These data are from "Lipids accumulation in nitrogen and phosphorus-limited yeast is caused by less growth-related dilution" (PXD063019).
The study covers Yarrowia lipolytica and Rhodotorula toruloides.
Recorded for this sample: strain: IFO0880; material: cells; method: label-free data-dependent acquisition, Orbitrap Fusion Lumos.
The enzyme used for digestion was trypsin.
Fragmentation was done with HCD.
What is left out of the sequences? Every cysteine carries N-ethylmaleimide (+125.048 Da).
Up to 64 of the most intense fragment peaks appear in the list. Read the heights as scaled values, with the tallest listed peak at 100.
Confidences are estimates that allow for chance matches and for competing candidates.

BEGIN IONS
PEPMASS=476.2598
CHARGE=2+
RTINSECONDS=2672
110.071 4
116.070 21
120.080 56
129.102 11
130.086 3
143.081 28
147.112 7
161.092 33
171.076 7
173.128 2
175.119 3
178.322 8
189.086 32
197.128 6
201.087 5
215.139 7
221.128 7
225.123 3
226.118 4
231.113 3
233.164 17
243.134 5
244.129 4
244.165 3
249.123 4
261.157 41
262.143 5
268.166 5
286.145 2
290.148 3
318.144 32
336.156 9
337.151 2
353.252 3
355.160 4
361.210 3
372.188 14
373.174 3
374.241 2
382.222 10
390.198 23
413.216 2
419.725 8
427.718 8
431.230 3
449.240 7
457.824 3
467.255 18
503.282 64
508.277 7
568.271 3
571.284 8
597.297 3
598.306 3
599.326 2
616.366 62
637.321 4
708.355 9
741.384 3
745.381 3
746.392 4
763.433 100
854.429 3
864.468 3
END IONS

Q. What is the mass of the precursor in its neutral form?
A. The neutral mass is 950.505 Da, from (m/z − 1.00728) × 2.

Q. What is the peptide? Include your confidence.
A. STFLIENK, 0.99

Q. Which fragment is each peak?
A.
- y1, 147.112
- y2, 261.157
- y3, 390.198
- y4, 503.282
- y5, 616.366
- y6, 763.433
- y6^2, 382.222
- b2, 189.086
- b3, 336.156
- b4, 449.240
- y1-H2O, 129.102
- y1-NH3, 130.086
- y2-NH3, 244.129
- y3-H2O, 372.188
- y3-NH3, 373.174
- b2-H2O, 171.076
- b3-H2O, 318.144
- b4-H2O, 431.230
- a2, 161.092
- precursor-H2O^2, 467.255
- internal IE-CO, 215.139
- internal TF-CO, 221.128
- internal IE-H2O, 225.123
- internal TF-H2O, 231.113
- internal IE, 243.134
- internal TF, 249.123
- internal FLI, 374.241
- immonium F, 120.080

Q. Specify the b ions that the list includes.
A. b2, b3 and b4.